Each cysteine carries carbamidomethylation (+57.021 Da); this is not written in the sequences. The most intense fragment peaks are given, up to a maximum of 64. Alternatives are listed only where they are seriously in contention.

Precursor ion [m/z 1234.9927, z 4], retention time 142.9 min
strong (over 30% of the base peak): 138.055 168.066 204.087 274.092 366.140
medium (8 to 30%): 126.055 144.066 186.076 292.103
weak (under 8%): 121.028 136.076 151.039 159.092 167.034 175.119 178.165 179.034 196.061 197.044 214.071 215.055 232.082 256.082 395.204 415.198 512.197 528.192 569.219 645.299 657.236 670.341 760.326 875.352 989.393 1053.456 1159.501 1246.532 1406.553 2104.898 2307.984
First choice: LDWLGN[Glycan:HexNAc7Hex6Fuc1NeuAc1]CSGLNDDSYGYR via the M+1 peak, high
Elemental formula: C199H307N33O109S; Theoretical neutral mass: 4934.9215 Da; Intensity explained: 86%; Backbone bonds with an ion: 10 of 17; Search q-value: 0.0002; Protein match: Sodium/potassium-transporting ATPase subunit beta-1 (Atp1b1, P14094); Residues: 153-170
Fragment annotation: 175.119 y1, 395.204 y3, 645.299 y5, 760.326 y6, 875.352 y7, 989.393 y8, 1159.501 y10, 1246.532 y11, 1406.553 y12, 415.198 b3, 138.055 HexNAc fragment, 144.066 HexNAc fragment, 168.066 HexNAc-2H2O, 186.076 HexNAc-H2O, 204.087 HexNAc, 274.092 NeuAc-H2O, 292.103 NeuAc, 366.140 HexHexNAc, 512.197 HexHexNAcFuc, 528.192 Hex2HexNAc, 657.236 HexHexNAcNeuAc, 2104.898 Y0, 2307.984 Y1, 136.076 Y immonium, 159.092 W immonium

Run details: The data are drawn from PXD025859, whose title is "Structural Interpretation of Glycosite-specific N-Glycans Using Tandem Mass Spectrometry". The sample: organism: Mus musculus; material: brain; treatment: untreated; extract: C18 desalting, MAX then HILIC glycopeptide enrichment. The digesting enzyme was trypsin. The measurements used Orbitrap Fusion Lumos as the mass spectrometer and HCD for fragmentation.